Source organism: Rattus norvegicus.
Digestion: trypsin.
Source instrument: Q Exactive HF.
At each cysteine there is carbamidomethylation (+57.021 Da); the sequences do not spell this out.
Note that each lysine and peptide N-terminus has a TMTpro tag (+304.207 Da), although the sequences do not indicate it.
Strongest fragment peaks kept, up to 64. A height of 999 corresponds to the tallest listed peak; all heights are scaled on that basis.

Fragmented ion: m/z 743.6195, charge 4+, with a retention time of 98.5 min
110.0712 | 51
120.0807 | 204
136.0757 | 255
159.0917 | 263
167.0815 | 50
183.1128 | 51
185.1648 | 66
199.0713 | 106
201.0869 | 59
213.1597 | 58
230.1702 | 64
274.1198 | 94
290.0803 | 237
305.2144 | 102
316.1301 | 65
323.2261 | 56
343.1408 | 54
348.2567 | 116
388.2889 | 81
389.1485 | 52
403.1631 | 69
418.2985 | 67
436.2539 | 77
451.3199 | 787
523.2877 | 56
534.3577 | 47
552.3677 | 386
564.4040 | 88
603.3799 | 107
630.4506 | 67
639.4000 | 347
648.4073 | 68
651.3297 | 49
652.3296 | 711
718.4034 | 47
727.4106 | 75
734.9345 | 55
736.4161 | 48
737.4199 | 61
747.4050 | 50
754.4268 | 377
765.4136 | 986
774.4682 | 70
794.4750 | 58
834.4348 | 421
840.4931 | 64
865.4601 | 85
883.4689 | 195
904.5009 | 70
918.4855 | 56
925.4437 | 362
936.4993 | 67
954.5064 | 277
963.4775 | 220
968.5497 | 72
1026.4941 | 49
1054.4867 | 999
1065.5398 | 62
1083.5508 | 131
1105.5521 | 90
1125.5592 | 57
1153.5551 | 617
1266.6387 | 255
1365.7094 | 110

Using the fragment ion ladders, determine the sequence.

With a charge of 4+, the precursor at m/z 743.6195 amounts to 2970.449 Da as a neutral molecule.

y series (read from the C-terminus; start 19.018, water plus a proton):
y1 451.3199: +432.3021 = K(+304.21)
y2 552.3677: +101.0478 = T
y3 639.4000: +87.0323 = S
y4 754.4268: +115.0268 = D
y5 883.4689: +129.0421 = E
y6 954.5064: +71.0375 = A
y7 1083.5508: +129.0444 = E
From the final y ion to the whole peptide (MH+): 1887.91 = residues not identified by this step

b series, read from the N-terminus, beginning at a proton (1.007):
b1 436.2539: +435.2466 = M with the terminal +304.21
b2 523.2877: +87.0338 = S
b3 652.3296: +129.0419 = E
b4 765.4136: +113.0840 = L/I
b5 925.4437: +160.0301 = C(+57.02)
b6 1054.4867: +129.0430 = E
b7 1153.5551: +99.0684 = V
b8 1266.6387: +113.0836 = L/I
b9 1365.7094: +99.0707 = V

Between the cleavages of b 1365.7094 and y 1083.5508, by the precursor mass: 523.20 = residues not identified by this step

Result: MSELCEVLV[523.20]EAEDSTK, incomplete where a mass is shown. Leu and Ile weigh the same, so both are written L.

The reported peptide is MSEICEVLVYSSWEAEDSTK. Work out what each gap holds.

- YSSW: calculated 523.207, observed 523.20
Its calculated mass is 2970.449 Da, and the precursor gives 2970.449.

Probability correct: 99%
Peak annotations: 1054.4867 is b6, 765.4136 is b4, 451.3199 is y1, 652.3296 is b3, 1153.5551 is b7, 552.3677 is y2, 754.4268 is y4, 925.4437 is b5, 639.4000 is y3, 954.5064 is y6, 159.0917 is immonium W, 1266.6387 is b8, 136.0757 is immonium Y, 290.0803 is internal CE, 883.4689 is y5, 1083.5508 is y7, 1365.7094 is b9, 305.2144 is whole tag, 274.1198 is internal IC, 865.4601 is y5-H2O, 436.2539 is b1, 403.1631 is internal EIC, 936.4993 is y6-H2O, 185.1648 is internal VL-CO, 316.1301 is internal WE, 1065.5398 is y7-H2O, 737.4199 is a4, 201.0869 is internal EA, 213.1597 is internal VL, 1125.5592 is a7, 523.2877 is b2, 389.1485 is internal CEV, 747.4050 is b4-H2O, 1026.4941 is a6, 736.4161 is y4-H2O, 534.3577 is y2-H2O